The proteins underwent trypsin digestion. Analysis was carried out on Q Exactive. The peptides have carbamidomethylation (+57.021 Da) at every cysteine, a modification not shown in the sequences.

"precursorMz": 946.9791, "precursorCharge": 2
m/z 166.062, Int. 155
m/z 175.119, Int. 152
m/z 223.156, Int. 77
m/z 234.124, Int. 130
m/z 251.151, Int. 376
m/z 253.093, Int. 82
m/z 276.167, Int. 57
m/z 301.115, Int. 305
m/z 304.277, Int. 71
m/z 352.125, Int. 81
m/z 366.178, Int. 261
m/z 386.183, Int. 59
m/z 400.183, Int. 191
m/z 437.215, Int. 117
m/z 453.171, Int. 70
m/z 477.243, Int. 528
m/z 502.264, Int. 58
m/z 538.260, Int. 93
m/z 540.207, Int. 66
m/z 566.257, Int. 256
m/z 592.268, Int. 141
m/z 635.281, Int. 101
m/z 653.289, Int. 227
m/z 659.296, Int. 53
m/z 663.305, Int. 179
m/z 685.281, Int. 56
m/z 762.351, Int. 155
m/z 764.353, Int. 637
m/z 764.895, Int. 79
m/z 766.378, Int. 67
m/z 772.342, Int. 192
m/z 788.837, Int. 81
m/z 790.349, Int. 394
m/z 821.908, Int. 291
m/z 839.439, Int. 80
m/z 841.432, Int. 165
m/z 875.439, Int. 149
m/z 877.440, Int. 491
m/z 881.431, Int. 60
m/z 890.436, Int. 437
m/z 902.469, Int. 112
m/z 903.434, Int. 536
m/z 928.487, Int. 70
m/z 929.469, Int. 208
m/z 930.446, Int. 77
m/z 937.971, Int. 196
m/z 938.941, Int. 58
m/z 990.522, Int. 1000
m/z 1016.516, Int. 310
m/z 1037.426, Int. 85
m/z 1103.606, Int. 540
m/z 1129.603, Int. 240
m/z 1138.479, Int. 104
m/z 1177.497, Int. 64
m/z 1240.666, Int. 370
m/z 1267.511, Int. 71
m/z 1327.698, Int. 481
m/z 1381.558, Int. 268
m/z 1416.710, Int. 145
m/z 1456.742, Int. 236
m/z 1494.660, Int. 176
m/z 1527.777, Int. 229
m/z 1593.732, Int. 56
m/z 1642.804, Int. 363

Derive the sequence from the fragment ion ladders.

Converting the precursor at m/z 946.9791 (2+) to neutral mass gives 1891.944 Da.

y series, C-terminal end first, starting from the mass of water plus a proton (19.018):
y1 175.119: +156.101 = R
y 477.243: +302.124 = a gap (residues unknown)
y 592.268: +115.025 = D
y 663.305: +71.037 = A
y 764.353: +101.048 = T
y 877.440: +113.087 = L/I
y 990.522: +113.082 = L/I
y 1103.606: +113.084 = L/I
y 1240.666: +137.060 = H
y 1327.698: +87.032 = S
y 1456.742: +129.044 = E
y 1527.777: +71.035 = A
y 1642.804: +115.027 = D
Last y ion to whole peptide (MH+): 250.15 = a mass that would fit H + L/I

b ladder, read from the N-terminal end, beginning with a proton (1.007):
b2 251.151: +250.144 = a mass that would fit H + L/I
b3 366.178: +115.027 = D
b4 437.215: +71.037 = A
b5 566.257: +129.042 = E
b6 653.289: +87.032 = S
b7 790.349: +137.060 = H
b8 903.434: +113.085 = L/I
b9 1016.516: +113.082 = L/I
b10 1129.603: +113.087 = L/I
b 1416.710: +287.107 = a mass that would fit T + W

Result: [250.144]DAESHLLLTAD[302.124]R, incomplete where a mass is shown. L is written for L/I.

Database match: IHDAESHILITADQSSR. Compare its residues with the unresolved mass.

250.144 Da is IH, whose residues add up to 250.143.
302.124 Da is QSS, whose residues add up to 302.123.
Peptide mass: 1891.939 Da (calculated).

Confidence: high
Peak assignments:
m/z 175.119: y1+
m/z 477.243: y4+
m/z 592.268: y5+
m/z 663.305: y6+
m/z 764.353: y7+
m/z 877.440: y8+
m/z 990.522: y9+
m/z 1103.606: y10+
m/z 1240.666: y11+
m/z 1327.698: y12+
m/z 1456.742: y13+
m/z 1527.777: y14+
m/z 1642.804: y15+
m/z 821.908: y15++
m/z 890.436: y16++
m/z 251.151: b2+
m/z 366.178: b3+
m/z 437.215: b4+
m/z 566.257: b5+
m/z 653.289: b6+
m/z 790.349: b7+
m/z 903.434: b8+
m/z 1016.516: b9+
m/z 1129.603: b10+
m/z 1416.710: b13+
m/z 881.431: y16-H2O++
m/z 635.281: b6-H2O+
m/z 772.342: b7-H2O+
m/z 223.156: a2+
m/z 538.260: a5+
m/z 762.351: a7+
m/z 875.439: a8+
m/z 937.971: precursor-H2O++
m/z 253.093: internal HD
m/z 453.171: internal HDAE